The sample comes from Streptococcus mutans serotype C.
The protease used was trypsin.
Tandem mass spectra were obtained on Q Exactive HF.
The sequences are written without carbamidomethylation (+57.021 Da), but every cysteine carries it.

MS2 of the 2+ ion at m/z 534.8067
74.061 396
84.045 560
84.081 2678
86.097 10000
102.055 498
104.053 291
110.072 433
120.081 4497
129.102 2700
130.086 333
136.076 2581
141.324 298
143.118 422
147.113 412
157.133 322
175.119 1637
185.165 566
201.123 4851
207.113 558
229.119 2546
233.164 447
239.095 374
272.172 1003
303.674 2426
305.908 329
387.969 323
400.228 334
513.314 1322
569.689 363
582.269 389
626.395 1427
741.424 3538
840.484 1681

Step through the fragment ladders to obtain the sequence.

Precursor neutral mass is 1067.599 Da (m/z 534.8067, charge state 2+).

y series from the C-terminal end, starting value H2O + H+ (19.018):
y1 175.119: +156.101 = R
y2 272.172: +97.053 = P
y3 400.228: +128.056 = Q
y4 513.314: +113.086 = L/I
y5 626.395: +113.081 = L/I
y6 741.424: +115.029 = D
y7 840.484: +99.060 = V
What is left from the last y ion to MH+: 228.12 = maybe D + L/I, or E + V; order not shown

These steps get as far as <228.12>VDLLQPR, leaving the gaps open. I and L are not distinguished.

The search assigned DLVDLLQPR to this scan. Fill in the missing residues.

DL accounts for the 228.12 gap (calc. 228.111).
Total: 1067.598 Da calculated, 1067.599 Da from the precursor.

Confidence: high, 99%
What each peak is: imm Q-17 = 84.045, imm L/I = 86.097, y1 = 175.119, a2 = 201.123, b2 = 229.119, y2 = 272.172, y3 = 400.228, y4 = 513.314, y5 = 626.395, y6 = 741.424, y7 = 840.484